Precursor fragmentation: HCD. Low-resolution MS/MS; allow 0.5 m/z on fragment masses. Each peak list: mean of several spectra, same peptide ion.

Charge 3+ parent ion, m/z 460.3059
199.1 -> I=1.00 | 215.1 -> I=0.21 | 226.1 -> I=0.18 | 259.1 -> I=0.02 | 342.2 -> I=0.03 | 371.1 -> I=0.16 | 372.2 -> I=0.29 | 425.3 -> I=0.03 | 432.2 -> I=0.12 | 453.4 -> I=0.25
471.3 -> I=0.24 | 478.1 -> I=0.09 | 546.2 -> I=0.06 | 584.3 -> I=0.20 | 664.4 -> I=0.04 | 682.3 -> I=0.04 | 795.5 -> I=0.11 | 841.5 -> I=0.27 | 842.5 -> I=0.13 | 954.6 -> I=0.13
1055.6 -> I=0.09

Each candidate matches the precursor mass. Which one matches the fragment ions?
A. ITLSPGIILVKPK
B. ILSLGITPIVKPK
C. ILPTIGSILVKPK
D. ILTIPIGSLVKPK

Candidate C, ILPTIGSILVKPK. b and y ions matched: 6 for A, 4 for B, 10 for C and 5 for D.

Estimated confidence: almost certain
Peaks accounted for: a2 (199.1), y2-H2O (226.1), b7^2 (342.2), y3 (372.2), b4 (425.3), y4 (471.3), y9^2 (478.1), y5 (584.3), b7-H2O (664.4), b7 (682.3), b8 (795.5), y8 (841.5), y8 M+1 (842.5), y9 (954.6), y10 (1055.6)